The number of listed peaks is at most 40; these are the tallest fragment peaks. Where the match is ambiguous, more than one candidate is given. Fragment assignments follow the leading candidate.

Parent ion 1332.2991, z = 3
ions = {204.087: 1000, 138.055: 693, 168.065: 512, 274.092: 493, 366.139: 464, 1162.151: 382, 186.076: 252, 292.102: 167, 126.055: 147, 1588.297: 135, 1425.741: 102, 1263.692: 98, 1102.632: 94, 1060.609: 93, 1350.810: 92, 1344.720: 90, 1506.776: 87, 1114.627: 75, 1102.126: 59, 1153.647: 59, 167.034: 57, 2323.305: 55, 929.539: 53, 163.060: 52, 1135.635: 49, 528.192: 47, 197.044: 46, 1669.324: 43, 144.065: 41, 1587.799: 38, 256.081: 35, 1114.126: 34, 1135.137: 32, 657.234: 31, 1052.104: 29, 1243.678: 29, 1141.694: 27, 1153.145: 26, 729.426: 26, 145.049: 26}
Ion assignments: -
Peptide candidates: none found
Observed mass: 3993.875 Da

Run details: Taxon: Homo sapiens. Experimental condition: material: right atrium biopsy; clinical group: mitral valve regurgitation; fraction: 6. The peptides come from proteins digested with trypsin. The spectra come from Q Exactive, and fragmentation was by HCD.